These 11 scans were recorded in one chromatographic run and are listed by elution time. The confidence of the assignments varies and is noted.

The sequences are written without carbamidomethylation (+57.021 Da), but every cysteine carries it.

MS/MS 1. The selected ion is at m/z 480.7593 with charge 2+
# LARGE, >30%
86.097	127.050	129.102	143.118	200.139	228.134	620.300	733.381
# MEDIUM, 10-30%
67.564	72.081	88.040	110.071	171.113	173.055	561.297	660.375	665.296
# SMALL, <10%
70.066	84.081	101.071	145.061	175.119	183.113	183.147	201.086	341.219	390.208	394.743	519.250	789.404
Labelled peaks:
- 175.119: y1
- 390.208: y3
- 519.250: y4
- 620.300: y5
- 733.381: y6
- 228.134: b2
- 341.219: b3
- 200.139: a2
- 86.097: L/I immonium
- 101.071: Q immonium
Candidate peptides:
1) NLITEQSR, 0.99
Monoisotopic mass: 959.5036 Da | Error: +0.5 ppm

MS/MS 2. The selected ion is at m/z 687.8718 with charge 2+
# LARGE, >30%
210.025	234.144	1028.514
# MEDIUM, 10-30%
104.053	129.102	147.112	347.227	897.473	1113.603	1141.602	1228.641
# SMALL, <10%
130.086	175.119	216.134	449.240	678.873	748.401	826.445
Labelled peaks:
- 147.112: y1
- 234.144: y2
- 347.227: y3
- 826.445: b7
- 897.473: b8
- 449.240: b8^2
- 1028.514: b9
- 1141.602: b10
- 1228.641: b11
- 129.102: y1-H2O
- 130.086: y1-NH3
- 216.134: y2-H2O
- 1113.603: a10
- 678.873: precursor-H2O^2
- 104.053: M immonium
Candidate peptides:
1) LIRQEGEAMLSK, 0.90
Monoisotopic mass: 1373.7337 Da | Error: -3.4 ppm | Taxon: Pseudomonas putida

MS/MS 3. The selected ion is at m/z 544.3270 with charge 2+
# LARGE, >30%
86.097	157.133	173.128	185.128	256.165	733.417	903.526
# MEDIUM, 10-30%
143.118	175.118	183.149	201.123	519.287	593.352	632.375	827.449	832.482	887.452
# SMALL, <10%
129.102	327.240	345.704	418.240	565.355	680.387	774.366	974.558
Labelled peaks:
- 175.118: y1
- 418.240: y4
- 519.287: y5
- 632.375: y6
- 733.417: y7
- 832.482: y8
- 903.526: y9
- 974.558: y10
- 185.128: b2
- 256.165: b3
- 157.133: a2
- 173.128: int. VT-CO
- 201.123: int. VT
- 86.097: L/I immonium
Candidate peptides:
1) IAAVTLTGSVR, 0.99
Monoisotopic mass: 1086.6397 Da | Error: -0.2 ppm | Taxon: Pseudomonas putida

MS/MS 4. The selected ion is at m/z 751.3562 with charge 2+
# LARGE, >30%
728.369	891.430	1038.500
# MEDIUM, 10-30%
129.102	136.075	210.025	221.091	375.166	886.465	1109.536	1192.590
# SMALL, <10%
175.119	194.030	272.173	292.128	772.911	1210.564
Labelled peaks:
- 175.119: y1
- 728.369: y7
- 891.430: y8
- 1038.500: y9
- 1109.536: y10
- 221.091: b2
- 292.128: b3
- 375.166: b4-H2O
- 136.075: Y immonium
Candidate peptides:
1) YGATAFYPGEAQAR, 0.99
Monoisotopic mass: 1500.6997 Da | Error: -1.3 ppm | Taxon: Pseudomonas putida

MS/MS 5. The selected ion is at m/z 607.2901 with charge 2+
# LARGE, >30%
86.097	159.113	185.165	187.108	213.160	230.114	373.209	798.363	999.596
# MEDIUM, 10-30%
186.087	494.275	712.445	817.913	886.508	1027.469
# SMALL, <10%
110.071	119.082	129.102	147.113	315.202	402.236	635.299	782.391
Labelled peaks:
- 147.113: y1
- 373.209: y3
- 635.299: y5
- 798.363: y6
- 1027.469: y8
- 187.108: b2
- 129.102: y1-H2O
- 159.113: a2
- 230.114: int. TQ
Candidate peptides:
1) SVTQYFDPEK, 0.99
Monoisotopic mass: 1212.5663 Da | Error: -0.5 ppm | Taxon: Pseudomonas putida

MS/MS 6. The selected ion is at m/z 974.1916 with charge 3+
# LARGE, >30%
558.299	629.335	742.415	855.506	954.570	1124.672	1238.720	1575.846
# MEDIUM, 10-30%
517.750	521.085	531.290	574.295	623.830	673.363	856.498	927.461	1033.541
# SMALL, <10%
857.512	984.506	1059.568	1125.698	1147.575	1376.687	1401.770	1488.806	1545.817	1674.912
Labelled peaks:
- 558.299: y5
- 629.335: y6
- 742.415: y7
- 855.506: y8
- 954.570: y9
- 1124.672: y11
- 1238.720: y12
- 1401.770: y13
- 1488.806: y14
- 1575.846: y15
- 1674.912: y16
- 517.750: b10^2
- 1147.575: b11
- 574.295: b11^2
- 623.830: b12^2
- 673.363: b13^2
- 927.461: b18^2
- 1033.541: b20^2
Candidate peptides:
1) ANPNLDKGSHIVVSSYNGIVLLAGQTPR, 0.99
Monoisotopic mass: 2919.5567 Da | Error: -1.3 ppm | Taxon: Pseudomonas putida

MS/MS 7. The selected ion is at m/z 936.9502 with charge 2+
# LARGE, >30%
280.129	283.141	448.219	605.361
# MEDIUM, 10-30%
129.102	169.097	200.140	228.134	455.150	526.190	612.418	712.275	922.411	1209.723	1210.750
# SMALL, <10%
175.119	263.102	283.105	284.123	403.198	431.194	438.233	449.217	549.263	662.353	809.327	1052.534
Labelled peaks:
- 280.129: y2
- 448.219: y4
- 549.263: y5
- 228.134: b2
- 1052.534: b10
- 263.102: y2-NH3
- 431.194: y4-NH3
- 809.327: b8-NH3
- 922.411: b9-NH3
- 200.140: a2
- 169.097: int. PA
- 283.141: int. PAN
Candidate peptides:
1) NIGPDEAEIISANTPANF, 0.90
Monoisotopic mass: 1871.8901 Da | Error: -2.3 ppm | Taxon: Pseudomonas putida

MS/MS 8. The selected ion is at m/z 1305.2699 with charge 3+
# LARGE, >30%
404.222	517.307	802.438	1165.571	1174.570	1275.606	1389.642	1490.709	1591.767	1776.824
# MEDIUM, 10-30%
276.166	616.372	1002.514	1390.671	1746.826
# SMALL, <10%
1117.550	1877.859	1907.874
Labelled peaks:
- 276.166: y2
- 404.222: y3
- 517.307: y4
- 616.372: y5
- 802.438: y7
- 1002.514: y9
- 1117.550: y10
- 1174.570: y11
- 1275.606: y12
- 1389.642: y13
- 1490.709: y14
- 1591.767: y15
- 1776.824: y17
- 1907.874: y18
- 1746.826: b15
- 1877.859: b16
Candidate peptides:
1) FSQYLLDSDKGYETVMQMGQTTNTGDAEGEVLQTR picked at isotope +1, 0.90
Monoisotopic mass: 3911.7830 Da

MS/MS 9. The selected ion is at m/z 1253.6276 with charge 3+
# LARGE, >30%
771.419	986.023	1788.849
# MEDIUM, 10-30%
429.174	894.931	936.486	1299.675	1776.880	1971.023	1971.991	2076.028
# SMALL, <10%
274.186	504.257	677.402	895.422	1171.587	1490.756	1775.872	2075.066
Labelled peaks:
- 504.257: y4
- 771.419: y7
- 1299.675: y12
- 1788.849: y16
- 894.931: y16^2
- 677.402: b6
- 936.486: b16^2
- 1971.023: b17
- 986.023: b17^2
Candidate peptides:
1) LAHELLADLHKETVDWVPNYDGTEQIPAVMPTR, 0.60

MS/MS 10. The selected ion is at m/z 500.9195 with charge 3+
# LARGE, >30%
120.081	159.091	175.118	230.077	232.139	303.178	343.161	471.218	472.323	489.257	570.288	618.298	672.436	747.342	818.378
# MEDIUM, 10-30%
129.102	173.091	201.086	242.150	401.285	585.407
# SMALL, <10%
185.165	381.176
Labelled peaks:
- 175.118: y1
- 232.139: y2
- 303.178: y3
- 489.257: y4
- 618.298: y5
- 747.342: y6
- 818.378: y7
- 230.077: b2
- 343.161: b3
- 471.218: b4
- 570.288: b5
- 173.091: int. AE-CO
- 201.086: int. AE
- 242.150: int. LQ
- 159.091: W immonium
Candidate peptides:
1) NDLQVIAEEWAGR, 0.70
2) NDIQVIAEEWAGR, 0.25

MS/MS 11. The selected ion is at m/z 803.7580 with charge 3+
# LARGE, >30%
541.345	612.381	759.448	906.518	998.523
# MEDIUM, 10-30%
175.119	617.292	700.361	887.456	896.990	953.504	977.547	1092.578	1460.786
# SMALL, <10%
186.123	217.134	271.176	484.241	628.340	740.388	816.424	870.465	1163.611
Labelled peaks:
- 175.119: y1
- 541.345: y5
- 271.176: y5^2
- 612.381: y6
- 759.448: y7
- 906.518: y8
- 977.547: y9
- 1092.578: y10
- 1163.611: y11
- 1460.786: y14
- 896.990: y17^2
- 617.292: b6
- 186.123: int. GK
- 484.241: int. PSLAD
Candidate peptides:
1) DSGPFLFGKPSLADAFFAPVAVR, 0.90
Monoisotopic mass: 2408.2529 Da | Error: -0.3 ppm | Taxon: Pseudomonas putida

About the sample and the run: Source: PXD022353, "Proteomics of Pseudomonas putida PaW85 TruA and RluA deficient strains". Material from Pseudomonas putida KT2440 was analysed. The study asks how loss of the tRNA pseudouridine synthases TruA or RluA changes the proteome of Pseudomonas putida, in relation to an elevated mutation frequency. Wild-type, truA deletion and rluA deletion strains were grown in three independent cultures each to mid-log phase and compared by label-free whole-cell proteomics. Sample conditions: strain: PaW85 (KT2440 isogenic); material: whole cells; genotype: wild type; medium: M9 glucose + casamino acids; time: mid-log phase. The peptides result from digestion with trypsin. Which instrument? LTQ Orbitrap XL.